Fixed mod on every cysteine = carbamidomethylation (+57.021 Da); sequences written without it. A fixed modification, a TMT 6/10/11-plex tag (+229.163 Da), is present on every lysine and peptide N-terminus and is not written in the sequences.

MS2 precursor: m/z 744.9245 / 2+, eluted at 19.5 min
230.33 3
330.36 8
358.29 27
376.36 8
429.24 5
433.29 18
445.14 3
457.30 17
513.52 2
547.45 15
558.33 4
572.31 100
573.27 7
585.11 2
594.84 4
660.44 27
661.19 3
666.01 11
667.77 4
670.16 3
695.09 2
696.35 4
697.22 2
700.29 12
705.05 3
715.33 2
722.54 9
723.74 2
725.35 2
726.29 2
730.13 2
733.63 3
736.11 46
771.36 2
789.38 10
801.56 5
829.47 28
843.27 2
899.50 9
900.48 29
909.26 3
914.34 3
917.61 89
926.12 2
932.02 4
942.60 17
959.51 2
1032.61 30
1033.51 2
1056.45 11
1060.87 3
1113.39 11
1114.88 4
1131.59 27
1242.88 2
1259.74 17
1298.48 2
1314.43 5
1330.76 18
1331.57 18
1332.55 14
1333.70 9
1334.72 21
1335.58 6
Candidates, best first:
1) QVDQELNGK, 99%
Elemental formula: C58[13C]8H111N15[15N]2O21 | Monoisotopic mass: 1487.8350 Da | Mass error: -0.3 ppm | Share of listed intensity explained: 72% | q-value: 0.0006 | Measured neutral mass: 1487.834 Da | Residues whose order the peaks leave open: none
Assigned peaks: 330.36 a1, 358.29 b1, 376.36 y1, 429.24 a2, 433.29 y2, 457.30 b2, 547.45 y3, 572.31 b3, 573.27 b3 isotope, 660.44 y4, 700.29 b4, 736.11 prec-H2O^2, 771.36 y5-H2O, 789.38 y5, 829.47 b5, 899.50 y6-H2O, 900.48 y6-NH3, 917.61 y6, 942.60 b6, 1032.61 y7, 1033.51 y7 isotope, 1056.45 b7, 1113.39 b8, 1131.59 y8

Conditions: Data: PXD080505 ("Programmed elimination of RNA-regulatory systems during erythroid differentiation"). The study's record names Homo sapiens and Mus musculus. The sample: material: sorted blood reticulocytes; method: TMT multiplexed, SPS-MS3 with FAIMS; fraction: BPRP fraction 10. Protease for the digest: trypsin. Spectra were acquired by CID fragmentation. Expect fragment mass errors of up to 0.5 m/z.